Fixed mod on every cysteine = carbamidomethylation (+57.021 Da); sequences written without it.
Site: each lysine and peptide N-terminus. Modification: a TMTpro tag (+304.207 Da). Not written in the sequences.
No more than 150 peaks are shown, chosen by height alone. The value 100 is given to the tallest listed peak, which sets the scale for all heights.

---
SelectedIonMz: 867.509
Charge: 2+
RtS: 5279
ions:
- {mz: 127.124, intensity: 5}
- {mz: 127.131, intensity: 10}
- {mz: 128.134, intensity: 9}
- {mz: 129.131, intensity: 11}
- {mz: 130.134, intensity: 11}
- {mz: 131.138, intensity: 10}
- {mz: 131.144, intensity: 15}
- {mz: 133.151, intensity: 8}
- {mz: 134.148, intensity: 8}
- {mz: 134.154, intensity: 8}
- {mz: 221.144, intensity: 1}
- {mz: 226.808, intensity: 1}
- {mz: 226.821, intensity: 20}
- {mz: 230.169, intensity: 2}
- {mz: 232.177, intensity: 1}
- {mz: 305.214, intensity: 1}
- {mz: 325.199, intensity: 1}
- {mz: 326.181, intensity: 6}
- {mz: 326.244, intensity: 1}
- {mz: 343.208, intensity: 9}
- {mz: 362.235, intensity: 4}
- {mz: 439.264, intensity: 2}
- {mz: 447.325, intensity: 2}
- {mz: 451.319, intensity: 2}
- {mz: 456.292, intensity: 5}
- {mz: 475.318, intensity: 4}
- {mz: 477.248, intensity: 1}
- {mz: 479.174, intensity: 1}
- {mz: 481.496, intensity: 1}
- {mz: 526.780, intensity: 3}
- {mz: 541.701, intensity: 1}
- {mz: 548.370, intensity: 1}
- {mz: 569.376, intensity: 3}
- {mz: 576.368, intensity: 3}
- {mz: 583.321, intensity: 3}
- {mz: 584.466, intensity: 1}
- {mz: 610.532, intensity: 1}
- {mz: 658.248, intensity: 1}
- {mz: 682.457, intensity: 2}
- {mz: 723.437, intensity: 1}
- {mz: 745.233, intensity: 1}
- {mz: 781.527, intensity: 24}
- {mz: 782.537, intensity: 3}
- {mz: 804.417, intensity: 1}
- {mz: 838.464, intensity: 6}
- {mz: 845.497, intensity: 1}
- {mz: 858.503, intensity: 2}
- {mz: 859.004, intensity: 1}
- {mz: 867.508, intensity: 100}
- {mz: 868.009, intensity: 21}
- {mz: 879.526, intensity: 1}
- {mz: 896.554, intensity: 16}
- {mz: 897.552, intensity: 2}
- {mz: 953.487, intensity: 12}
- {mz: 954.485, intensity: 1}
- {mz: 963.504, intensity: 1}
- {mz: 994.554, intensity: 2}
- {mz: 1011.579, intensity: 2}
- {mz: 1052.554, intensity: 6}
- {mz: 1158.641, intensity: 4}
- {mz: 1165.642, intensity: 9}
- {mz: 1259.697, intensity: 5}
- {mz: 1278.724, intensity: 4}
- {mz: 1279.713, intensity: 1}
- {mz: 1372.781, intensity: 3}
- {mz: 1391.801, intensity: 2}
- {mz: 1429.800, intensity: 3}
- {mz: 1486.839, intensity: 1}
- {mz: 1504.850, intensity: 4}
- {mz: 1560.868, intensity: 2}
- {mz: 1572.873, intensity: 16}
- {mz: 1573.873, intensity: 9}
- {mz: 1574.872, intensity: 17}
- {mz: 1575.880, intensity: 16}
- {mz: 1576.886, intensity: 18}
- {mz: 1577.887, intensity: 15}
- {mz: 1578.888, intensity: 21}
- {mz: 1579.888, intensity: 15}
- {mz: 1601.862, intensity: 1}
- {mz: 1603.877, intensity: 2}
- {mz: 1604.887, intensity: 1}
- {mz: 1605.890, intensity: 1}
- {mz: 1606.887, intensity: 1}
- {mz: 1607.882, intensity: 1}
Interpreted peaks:
tag reporter 127.124
tag reporter 127.131
tag reporter 128.134
tag reporter 129.131
tag reporter 130.134
tag reporter 131.138
tag reporter 131.144
tag reporter 133.151
tag reporter 134.148
tag reporter 134.154
whole tag 305.214
y3-H2O 325.199
y3-NH3 326.181
VLI internal 326.244
y3 343.208
b1 362.235
y4-NH3 439.264
a2 447.325
y4 456.292
b2 475.318
TFDD internal 479.174
a3 548.370
y5 569.376
b3 576.368
y6 682.457
b4 723.437
y7 781.527
y7 M+1 782.537
b5 838.464
parent-H2O^2+ 858.503
parent-H2O^2+ M+1 859.004
parent^2+ 867.508
parent^2+ M+1 868.009
y8-NH3 879.526
y8 896.554
y8 M+1 897.552
b6 953.487
b6 M+1 954.485
y9-NH3 994.554
y9 1011.579
b7 1052.554
y10 1158.641
b8 1165.642
y11 1259.697
b9 1278.724
y12 1372.781
b10 1391.801
Ranking:
* GLTFDDVLIIPAR, very strong, 99%
Modifications: only the fixed ones
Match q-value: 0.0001

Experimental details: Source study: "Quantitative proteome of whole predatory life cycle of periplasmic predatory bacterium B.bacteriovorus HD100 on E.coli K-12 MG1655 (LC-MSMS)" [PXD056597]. The origin of the sample is Bdellovibrio bacteriovorus HD100. Recorded for this sample: strain: HD100 and K-12 MG1655; material: cell pellet; genotype: wild type; medium: Ca/HEPES buffer. Digestion was done with trypsin. The peptides were measured on Orbitrap Fusion Lumos.